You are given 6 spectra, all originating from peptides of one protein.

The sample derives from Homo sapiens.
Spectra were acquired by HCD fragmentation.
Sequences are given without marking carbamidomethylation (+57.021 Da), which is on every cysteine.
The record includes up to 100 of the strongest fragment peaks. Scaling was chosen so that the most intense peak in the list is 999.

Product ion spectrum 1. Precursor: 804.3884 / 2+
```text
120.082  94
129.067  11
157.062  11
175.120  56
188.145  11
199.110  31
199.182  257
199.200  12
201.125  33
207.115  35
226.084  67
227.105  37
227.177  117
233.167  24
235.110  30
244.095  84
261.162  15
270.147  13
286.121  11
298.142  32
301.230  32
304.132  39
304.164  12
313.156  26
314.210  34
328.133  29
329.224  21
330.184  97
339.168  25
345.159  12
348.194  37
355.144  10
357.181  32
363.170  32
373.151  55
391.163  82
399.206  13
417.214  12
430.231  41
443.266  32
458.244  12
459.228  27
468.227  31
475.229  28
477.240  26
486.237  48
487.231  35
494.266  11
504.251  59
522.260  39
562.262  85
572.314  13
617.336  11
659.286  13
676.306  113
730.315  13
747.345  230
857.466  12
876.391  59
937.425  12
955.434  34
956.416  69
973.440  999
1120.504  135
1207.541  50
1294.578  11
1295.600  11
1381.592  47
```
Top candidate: LISSSFPEANSGNER
Reliability: near certain
What each peak is: y9 = 973.440; a2 = 199.182; y7 = 747.345; y10 = 1120.504; b2 = 227.177; y6 = 676.306; Imm-F = 120.082; y5 = 562.262; int(NE) = 244.095; y9-NH3 = 956.416; int(NE-H2O) = 226.084; y8 = 876.391; y1 = 175.120; int(NSGN) = 373.151; y11 = 1207.541; int(PE) = 227.105; int(SF-CO) = 207.115; b3 = 314.210; y9-H2O = 955.434; int(IS) = 201.125; int(PEA) = 298.142; int(PE-CO) = 199.110; int(SF) = 235.110; y4 = 475.229; y7-NH3 = 730.315; y6-NH3 = 659.286; y2 = 304.164; y12 = 1294.578; b6-H2O = 617.336

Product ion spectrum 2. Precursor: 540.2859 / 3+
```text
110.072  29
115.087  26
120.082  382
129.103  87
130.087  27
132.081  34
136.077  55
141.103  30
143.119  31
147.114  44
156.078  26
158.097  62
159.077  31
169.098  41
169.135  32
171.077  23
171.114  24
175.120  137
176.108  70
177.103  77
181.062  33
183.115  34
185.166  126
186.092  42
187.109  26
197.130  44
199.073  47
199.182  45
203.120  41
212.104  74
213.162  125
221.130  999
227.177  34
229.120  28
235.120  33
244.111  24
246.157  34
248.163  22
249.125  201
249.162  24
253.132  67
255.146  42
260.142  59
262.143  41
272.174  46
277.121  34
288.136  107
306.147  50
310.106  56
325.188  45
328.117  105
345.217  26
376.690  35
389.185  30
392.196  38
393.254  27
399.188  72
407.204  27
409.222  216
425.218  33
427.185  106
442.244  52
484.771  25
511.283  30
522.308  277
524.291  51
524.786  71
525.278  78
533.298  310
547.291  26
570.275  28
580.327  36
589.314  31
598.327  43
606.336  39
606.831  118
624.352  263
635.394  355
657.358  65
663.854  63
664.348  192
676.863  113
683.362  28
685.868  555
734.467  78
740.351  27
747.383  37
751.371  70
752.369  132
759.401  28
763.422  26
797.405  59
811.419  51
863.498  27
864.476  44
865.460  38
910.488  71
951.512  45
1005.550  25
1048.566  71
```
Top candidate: TFGTFPSTRPPGTPR
Reliability: near certain
What each peak is: a2 = 221.130; y13^2 = 685.868; Imm-F = 120.082; y10^2 = 533.298; y6 = 624.352; b2 = 249.125; y1 = 175.120; y11^2 = 606.831; y13-H2O^2 = 676.863; b3-H2O = 288.136; y10-NH3^2 = 524.786; y10-NH3 = 1048.566; y12^2 = 657.358; int(PSTR) = 442.244; y10-H2O^2 = 524.291; b3 = 306.147; y2 = 272.174; y9-NH3 = 951.512; y8-NH3 = 864.476; y2-NH3 = 255.146; y6-H2O = 606.336; int(GT) = 159.077; b4-H2O = 389.185; y14^2 = 759.401; y8-H2O = 863.498; y7-NH3 = 763.422; y9^2 = 484.771

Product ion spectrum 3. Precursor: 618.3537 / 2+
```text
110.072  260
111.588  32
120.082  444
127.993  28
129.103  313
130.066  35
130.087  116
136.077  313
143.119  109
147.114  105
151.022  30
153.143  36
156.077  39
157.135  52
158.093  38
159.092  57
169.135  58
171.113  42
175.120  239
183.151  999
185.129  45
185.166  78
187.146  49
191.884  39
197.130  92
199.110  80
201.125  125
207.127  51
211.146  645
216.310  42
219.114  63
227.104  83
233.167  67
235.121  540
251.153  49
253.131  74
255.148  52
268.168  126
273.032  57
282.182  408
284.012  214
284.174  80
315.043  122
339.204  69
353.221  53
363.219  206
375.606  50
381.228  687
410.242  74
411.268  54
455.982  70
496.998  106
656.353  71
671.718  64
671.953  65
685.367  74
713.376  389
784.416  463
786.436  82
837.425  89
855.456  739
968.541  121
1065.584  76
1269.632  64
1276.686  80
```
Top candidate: GLPLAAGFQPHK
Reliability: near certain
What each peak is: y8 = 855.456; y3 = 381.228; y7 = 784.416; Imm-F = 120.082; int(PLA) = 282.182; y6 = 713.376; y1-H2O = 129.103; Imm-H = 110.072; y3-H2O = 363.219; b3 = 268.168; y9 = 968.541; y1-NH3 = 130.087; a2 = 143.119; y1 = 147.114; y2 = 284.174; y10 = 1065.584; int(PLAAG) = 410.242; y5 = 656.353; int(PLAA) = 353.221; b2 = 171.113

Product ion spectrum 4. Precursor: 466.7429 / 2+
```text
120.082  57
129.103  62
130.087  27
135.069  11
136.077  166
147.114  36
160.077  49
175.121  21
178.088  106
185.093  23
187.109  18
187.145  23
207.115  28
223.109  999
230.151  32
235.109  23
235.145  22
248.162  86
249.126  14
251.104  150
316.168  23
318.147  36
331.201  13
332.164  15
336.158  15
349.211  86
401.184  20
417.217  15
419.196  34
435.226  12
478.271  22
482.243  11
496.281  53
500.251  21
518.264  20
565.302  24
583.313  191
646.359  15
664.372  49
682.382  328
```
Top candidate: SYVSFTTK
Reliability: near certain
What each peak is: a2 = 223.109; y6 = 682.382; y5 = 583.313; Imm-Y = 136.077; b2 = 251.104; y3 = 349.211; y2 = 248.162; y1-H2O = 129.103; Imm-F = 120.082; y4 = 496.281; y6-H2O = 664.372; int(SFT-H2O) = 318.147; y1 = 147.114; b4-H2O = 419.196; y2-H2O = 230.151; int(SF-CO) = 207.115; y1-NH3 = 130.087; y5-H2O = 565.302; int(SF) = 235.109; y4-H2O = 478.271; int(VS) = 187.109; int(SFT) = 336.158; b3-H2O = 332.164; int(FT) = 249.126; y3-H2O = 331.201; int(VSFT) = 435.226

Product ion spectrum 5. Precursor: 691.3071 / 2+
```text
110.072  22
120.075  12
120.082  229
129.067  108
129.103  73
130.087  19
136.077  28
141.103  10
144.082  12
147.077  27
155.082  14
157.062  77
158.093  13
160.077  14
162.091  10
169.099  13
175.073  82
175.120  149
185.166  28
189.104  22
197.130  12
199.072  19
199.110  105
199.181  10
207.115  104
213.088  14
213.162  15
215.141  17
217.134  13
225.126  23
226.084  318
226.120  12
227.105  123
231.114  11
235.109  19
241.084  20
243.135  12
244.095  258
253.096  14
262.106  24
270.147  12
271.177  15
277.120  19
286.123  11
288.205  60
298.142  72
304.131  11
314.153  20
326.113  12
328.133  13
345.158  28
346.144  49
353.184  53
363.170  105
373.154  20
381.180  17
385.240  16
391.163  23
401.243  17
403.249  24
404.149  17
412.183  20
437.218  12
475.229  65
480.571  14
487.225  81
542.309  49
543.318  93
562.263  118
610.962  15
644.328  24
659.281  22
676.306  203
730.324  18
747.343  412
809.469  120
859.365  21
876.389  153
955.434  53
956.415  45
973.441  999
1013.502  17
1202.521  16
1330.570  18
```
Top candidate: SSSFPEANSGNER
Reliability: near certain
What each peak is: y9 = 973.441; y7 = 747.343; b3-H2O = 244.095; Imm-F = 120.082; y6 = 676.306; y8 = 876.389; y1 = 175.120; int(PE) = 227.105; y5 = 562.263; int(PE-CO) = 199.110; int(SF-CO) = 207.115; b2 = 175.073; y9^2 = 487.225; b2-H2O = 157.062; int(PEA) = 298.142; y4 = 475.229; y9-H2O = 955.434; y9-NH3 = 956.415; a2 = 147.077; b3 = 262.106; b4-H2O = 391.163; y6-NH3 = 659.281; y8-NH3 = 859.365; int(PEAN) = 412.183; int(SF) = 235.109; y7-NH3 = 730.324; y1-NH3 = 158.093

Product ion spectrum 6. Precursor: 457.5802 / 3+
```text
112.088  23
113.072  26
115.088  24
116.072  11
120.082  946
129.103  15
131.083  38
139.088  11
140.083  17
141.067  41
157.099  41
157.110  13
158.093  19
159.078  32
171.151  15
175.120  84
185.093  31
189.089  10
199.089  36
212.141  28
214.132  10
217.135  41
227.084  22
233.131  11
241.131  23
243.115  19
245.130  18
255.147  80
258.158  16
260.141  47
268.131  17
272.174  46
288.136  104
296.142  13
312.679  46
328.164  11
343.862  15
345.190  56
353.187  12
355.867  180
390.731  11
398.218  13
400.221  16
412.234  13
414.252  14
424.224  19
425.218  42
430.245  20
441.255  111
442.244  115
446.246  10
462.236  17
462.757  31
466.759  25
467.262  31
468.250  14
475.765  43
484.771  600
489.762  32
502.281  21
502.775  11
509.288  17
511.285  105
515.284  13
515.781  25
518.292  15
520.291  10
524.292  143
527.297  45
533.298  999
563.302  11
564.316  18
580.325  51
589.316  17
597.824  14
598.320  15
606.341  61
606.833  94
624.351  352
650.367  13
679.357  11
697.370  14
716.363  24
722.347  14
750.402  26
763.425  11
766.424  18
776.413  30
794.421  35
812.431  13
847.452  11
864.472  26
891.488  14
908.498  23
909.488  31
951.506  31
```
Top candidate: GTFPSTRPPGTPR
Reliability: near certain
What each peak is: y10^2 = 533.298; Imm-F = 120.082; y9^2 = 484.771; y6 = 624.351; y10^3 = 355.867; y10-H2O^2 = 524.292; int(PSTR) = 442.244; y8^2 = 441.255; b3-H2O = 288.136; y11^2 = 606.833; y1 = 175.120; y2-NH3 = 255.147; y6-H2O = 606.341; int(STR) = 345.190; y2 = 272.174; y6^2 = 312.679; y5 = 527.297; y9-H2O^2 = 475.765; b2-H2O = 141.067; int(FP-CO) = 217.135; int(PS-CO) = 157.099; a2 = 131.083; b2 = 159.078; y9-NH3 = 951.506; int(PS) = 185.093; y8-NH3 = 864.472; Imm-R-NH3 = 112.088; y4 = 430.245; y1-NH3 = 158.093; int(FP) = 245.130; y5-H2O = 509.288; int(TR) = 258.158; y11-NH3^2 = 598.320; y11-H2O^2 = 597.824; y4-H2O = 412.234; y1-H2O = 157.110; int(PPGT) = 353.187; y7-NH3 = 763.425; y7^2 = 390.731; int(ST) = 189.089

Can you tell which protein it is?
Tectonic-1 (TCTN1, Q2MV58).

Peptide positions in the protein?
TFGTFPSTRPPGTPR (44-58), GTFPSTRPPGTPR (46-58), SYVSFTTK (191-198), GLPLAAGFQPHK (385-396), LISSSFPEANSGNER (533-547), SSSFPEANSGNER (535-547).

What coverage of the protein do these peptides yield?
Coverage = 50/587 residues = 9%.